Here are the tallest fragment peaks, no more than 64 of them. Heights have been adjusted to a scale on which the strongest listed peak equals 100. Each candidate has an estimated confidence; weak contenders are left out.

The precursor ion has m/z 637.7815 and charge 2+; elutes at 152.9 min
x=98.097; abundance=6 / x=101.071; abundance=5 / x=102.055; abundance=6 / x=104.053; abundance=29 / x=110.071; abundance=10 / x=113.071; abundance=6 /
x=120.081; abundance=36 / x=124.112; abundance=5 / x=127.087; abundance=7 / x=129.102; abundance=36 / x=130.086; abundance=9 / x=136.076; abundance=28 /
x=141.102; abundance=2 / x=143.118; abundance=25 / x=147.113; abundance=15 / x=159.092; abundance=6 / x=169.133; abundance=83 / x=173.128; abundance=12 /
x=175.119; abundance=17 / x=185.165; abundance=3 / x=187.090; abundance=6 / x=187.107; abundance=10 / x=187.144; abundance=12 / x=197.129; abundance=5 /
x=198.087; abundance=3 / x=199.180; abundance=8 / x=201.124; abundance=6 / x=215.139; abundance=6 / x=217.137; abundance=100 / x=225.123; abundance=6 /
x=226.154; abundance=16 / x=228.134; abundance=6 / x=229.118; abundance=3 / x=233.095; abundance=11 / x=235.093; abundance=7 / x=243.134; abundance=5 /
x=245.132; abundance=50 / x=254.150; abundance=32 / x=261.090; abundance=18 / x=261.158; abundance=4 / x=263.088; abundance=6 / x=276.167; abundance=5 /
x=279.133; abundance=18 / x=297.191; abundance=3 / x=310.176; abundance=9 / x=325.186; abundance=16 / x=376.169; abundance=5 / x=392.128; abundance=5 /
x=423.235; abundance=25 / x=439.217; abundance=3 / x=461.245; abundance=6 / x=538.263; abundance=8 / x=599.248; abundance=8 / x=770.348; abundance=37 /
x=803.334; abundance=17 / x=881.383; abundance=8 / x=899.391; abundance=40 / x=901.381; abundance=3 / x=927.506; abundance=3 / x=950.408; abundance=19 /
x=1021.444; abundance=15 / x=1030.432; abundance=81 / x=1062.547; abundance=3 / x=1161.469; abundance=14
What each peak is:
| m/z | ion |
|---|---|
| 175.12 | y1 |
| 276.17 | y2 |
| 423.24 | y3 |
| 538.26 | y4 |
| 770.35 | y6 |
| 899.39 | y7 |
| 1030.43 | y8 |
| 1161.47 | y9 |
| 245.13 | b2 |
| 376.17 | b3 |
| 881.38 | y7-H2O |
| 217.14 | a2 |
| 233.10 | MT internal |
| 235.09 | MM-CO internal |
| 261.09 | ME internal |
| 263.09 | MM internal |
| 392.13 | MME internal |
| 102.06 | immonium E |
| 104.05 | immonium M |
| 120.08 | immonium F |
Peptide: IMMEMTDFTR 0.99
Mods: none
Formula: C53H87N13O17S3
Monoisotopic mass: 1273.5505 Da
Share of listed intensity explained: 50%
Bond coverage: 8 of 9
Observed mass: 1273.548 Da

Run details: The sample comes from Homo sapiens. Experimental condition: strain: LoVo. Fragmentation | HCD.